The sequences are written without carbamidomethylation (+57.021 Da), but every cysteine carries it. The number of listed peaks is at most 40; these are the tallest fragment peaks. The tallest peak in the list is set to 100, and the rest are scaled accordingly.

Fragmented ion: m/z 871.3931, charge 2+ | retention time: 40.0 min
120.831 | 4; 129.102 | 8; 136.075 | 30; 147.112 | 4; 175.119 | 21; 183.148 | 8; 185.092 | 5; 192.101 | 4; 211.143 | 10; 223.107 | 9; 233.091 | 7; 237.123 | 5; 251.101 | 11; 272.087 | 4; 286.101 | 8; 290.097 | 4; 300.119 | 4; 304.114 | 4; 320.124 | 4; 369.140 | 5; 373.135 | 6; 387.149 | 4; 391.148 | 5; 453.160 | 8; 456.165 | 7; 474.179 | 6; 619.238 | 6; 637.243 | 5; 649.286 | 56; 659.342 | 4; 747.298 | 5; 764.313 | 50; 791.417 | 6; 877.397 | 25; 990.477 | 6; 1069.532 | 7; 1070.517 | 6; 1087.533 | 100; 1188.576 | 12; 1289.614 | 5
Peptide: YSSDTTPLLN(deam)GSSQDR
Estimated confidence: confident, 99%
Mods: deamidation on N10; Precursor error: -4.9 ppm; Taxon: Mus musculus; Measured neutral mass: 1740.772 Da; Residues the ladder does not order: Y1-S2, S3-D4, G11-D15
Ions assigned: 1087.533 y10; 649.286 y6; 764.313 y7; 136.075 Y immonium; 877.397 y8; 175.119 y1; 1188.576 y11; 251.101 b2; 211.143 int PL; 223.107 a2; 183.148 int PL-CO; 286.101 int SDT-H2O; 453.160 b4; 233.091 b2-H2O; 1069.532 y10-H2O; 990.477 y9; 637.243 b6-H2O; 304.114 int SDT; 290.097 int SSD; 320.124 b3-H2O; 272.087 int SSD-H2O

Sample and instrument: This one is from Mus musculus. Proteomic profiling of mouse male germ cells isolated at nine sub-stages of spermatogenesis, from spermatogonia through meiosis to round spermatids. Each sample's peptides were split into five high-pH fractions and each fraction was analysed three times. Recorded for this sample: material: male germ cells; fraction: fraction 1. Digested with trypsin. Spectra were acquired by HCD fragmentation; the instrument was Q Exactive HF.